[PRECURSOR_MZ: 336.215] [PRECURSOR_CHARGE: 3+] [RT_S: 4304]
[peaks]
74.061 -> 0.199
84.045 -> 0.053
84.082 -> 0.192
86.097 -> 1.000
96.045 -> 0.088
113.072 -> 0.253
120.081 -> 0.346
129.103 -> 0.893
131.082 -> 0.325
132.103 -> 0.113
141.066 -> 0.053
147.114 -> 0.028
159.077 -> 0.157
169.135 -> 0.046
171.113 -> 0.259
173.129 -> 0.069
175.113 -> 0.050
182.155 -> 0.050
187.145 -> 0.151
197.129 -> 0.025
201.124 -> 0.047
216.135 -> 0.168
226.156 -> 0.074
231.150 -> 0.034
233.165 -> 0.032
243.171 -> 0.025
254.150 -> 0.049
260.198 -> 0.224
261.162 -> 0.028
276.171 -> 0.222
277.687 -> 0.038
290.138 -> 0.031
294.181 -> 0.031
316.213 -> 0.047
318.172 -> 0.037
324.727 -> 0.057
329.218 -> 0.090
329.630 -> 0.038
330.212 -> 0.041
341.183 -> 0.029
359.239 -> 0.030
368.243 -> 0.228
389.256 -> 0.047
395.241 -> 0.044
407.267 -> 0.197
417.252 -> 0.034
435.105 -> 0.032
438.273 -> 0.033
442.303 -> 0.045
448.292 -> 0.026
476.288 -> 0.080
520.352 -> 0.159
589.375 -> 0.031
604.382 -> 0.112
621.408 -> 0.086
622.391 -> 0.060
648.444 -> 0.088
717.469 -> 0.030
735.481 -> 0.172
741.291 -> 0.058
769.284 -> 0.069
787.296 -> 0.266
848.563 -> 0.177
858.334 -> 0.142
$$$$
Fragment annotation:
86.097,immonium L/I
120.081,immonium F
131.082,a2
368.243,y6 2+
260.198,y2
276.171,int(FK)
74.061,immonium T
407.267,y3
84.082,immonium K-NH3
848.563,y7
735.481,y6
216.135,int(SK)
520.352,y4
159.077,b2
132.103,y1
329.218,int(LSK)
648.444,y5
476.288,int(SKIF)
173.129,int(LS-CO)
324.727,y5 2+
141.066,b2-H2O
254.150,b3-H2O
201.124,int(LS)
389.256,y3-H2O
316.213,y5-NH3 2+
442.303,int(LSKI)
330.212,precursor-H2O 3+
438.273,b8 2+
233.165,int(IF-CO)
717.469,y6-H2O
359.239,y6-H2O 2+
341.183,b4-H2O
261.162,int(IF)
243.171,y2-NH3
Candidate: GTLSKIFKL (confidence 99%)
Modified residues: none; Chemical formula: C48H83N11O12; Calculated monoisotopic mass: 1005.6223 Da; Matched intensity: 60%; Bond coverage: 7 of 8; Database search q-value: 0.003; Species: Homo sapiens; Observed mass: 1005.623 Da; Residues whose order the peaks leave open: G1-T2

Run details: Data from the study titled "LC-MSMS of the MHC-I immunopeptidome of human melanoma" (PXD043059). Sample organism: Homo sapiens. Sample conditions: extract: MHC class I immunoprecipitated peptides. No protease was used to prepare these peptides. Note that the instrument was orbitrap.